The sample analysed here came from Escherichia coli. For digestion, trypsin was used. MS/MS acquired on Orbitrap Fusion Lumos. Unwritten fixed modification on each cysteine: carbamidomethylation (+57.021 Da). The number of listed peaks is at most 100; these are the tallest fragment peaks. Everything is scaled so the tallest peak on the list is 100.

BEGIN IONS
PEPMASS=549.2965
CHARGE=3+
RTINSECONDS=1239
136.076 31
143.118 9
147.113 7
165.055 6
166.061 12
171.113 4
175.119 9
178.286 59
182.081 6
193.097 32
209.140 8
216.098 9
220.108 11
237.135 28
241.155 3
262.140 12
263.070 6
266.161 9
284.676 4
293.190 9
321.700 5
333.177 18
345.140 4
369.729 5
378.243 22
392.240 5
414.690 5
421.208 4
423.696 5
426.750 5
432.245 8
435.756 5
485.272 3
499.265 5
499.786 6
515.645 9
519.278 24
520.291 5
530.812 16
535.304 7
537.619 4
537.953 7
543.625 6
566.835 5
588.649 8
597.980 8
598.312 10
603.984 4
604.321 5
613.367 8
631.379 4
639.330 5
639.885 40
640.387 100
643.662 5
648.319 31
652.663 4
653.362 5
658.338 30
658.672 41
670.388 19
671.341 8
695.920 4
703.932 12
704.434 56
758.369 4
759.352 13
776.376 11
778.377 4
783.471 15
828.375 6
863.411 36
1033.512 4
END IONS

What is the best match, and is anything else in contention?
#1 KKNELGLSQESVADK (firm)

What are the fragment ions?
y8 (863.411) | y6 (648.319) | y5 (519.278) | b6 (670.388) | y3 (333.177) | b7 (783.471) | y7-NH3 (759.352) | y2 (262.140) | y7 (776.376) | b5 (613.367) | y4 (432.245) | y1 (147.113) | b9++ (499.786) | precursor-NH3+++ (543.625) | b8-H2O++ (426.750) | b8++ (435.756) | b6-NH3 (653.362) | b7++ (392.240) | y8-NH3++ (423.696) | y10 (1033.512) | y7-H2O (758.369) | int. SQE (345.140) | int. KNEL (485.272)

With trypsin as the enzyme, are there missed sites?
2 (after K1 and K2).

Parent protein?
Phage repressor protein CI (ECs_0274, Q8X7M5), residues 26 to 40.

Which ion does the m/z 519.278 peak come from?
The m/z 519.278 peak is y5, meaning the last 5 residues (SVADK), charge 1+.

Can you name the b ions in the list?
b5, b6, b7, b8 and b9.